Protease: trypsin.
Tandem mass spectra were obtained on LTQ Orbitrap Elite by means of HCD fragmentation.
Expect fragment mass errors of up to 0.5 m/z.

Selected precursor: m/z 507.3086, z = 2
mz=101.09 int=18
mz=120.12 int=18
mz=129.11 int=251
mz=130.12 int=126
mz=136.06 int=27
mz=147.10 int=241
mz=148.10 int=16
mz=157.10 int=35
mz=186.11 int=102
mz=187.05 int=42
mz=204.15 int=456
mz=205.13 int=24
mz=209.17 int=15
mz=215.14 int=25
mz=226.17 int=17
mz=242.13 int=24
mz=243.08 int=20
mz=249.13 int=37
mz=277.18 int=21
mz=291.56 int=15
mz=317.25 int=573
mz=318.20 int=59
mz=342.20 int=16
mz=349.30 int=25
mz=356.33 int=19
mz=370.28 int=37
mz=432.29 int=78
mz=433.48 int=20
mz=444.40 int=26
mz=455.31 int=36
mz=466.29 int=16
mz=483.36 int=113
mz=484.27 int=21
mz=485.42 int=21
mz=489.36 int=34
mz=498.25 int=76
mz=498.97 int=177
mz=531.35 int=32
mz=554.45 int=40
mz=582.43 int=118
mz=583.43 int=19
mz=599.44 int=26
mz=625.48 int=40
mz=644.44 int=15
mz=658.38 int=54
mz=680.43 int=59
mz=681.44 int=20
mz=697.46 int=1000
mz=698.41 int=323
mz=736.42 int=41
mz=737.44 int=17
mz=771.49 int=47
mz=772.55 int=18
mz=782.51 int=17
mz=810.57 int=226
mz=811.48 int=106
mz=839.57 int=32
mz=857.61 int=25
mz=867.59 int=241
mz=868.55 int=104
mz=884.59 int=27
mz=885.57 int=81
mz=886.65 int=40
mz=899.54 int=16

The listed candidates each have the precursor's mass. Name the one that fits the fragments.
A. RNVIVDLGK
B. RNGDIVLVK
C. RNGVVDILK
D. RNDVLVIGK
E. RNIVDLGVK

A

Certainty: 0.99
Assignments:
697.46  b6+
317.25  y3+
204.15  y2+
698.41  b6+ iso1
129.11  y1-H2O+ or a1+
147.10  y1+
867.59  b8+
810.57  b7+
582.43  b5+
483.36  b4+
811.48  b7+ iso1
868.55  b8+ iso1
186.11  y2-H2O+
432.29  y4+
680.43  b6-NH3+
554.45  a5+
370.28  b3+
455.31  a4+
531.35  y5+
857.61  y8+
484.27  b4+ iso1
433.48  y4+ iso1
681.44  b6-NH3+ iso1
583.43  b5+ iso1